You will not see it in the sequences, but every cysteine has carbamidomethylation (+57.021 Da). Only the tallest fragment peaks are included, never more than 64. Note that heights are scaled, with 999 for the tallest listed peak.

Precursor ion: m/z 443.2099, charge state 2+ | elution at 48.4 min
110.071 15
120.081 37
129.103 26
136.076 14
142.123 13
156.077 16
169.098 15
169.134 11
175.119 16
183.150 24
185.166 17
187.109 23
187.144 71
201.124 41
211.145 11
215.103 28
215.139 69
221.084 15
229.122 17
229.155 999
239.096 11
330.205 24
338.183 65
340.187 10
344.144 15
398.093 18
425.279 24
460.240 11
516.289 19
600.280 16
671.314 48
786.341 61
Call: VDAFDYR, probability 98%
PTMs: none
Elemental formula: C40H56N10O13
Error: +2.7 ppm
Share of listed intensity explained: 17%
Species: Danio rerio
Precursor neutral mass: 884.405 Da
Peptide ends: one end was not made by the enzyme
Identified fragments:
- 338.183: y2
- 786.341: y6
- 671.314: y5
- 120.081: Imm-F
- 215.103: b2
- 187.109: a2
- 175.119: y1
- 600.280: y4
- 136.076: Imm-Y

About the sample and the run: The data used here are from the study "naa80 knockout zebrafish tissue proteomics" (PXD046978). Source organism: Danio rerio. Experimental condition: material: gut; genotype: wild type. Digestion enzyme: trypsin. Which instrument and fragmentation? Orbitrap Exploris 480 and HCD.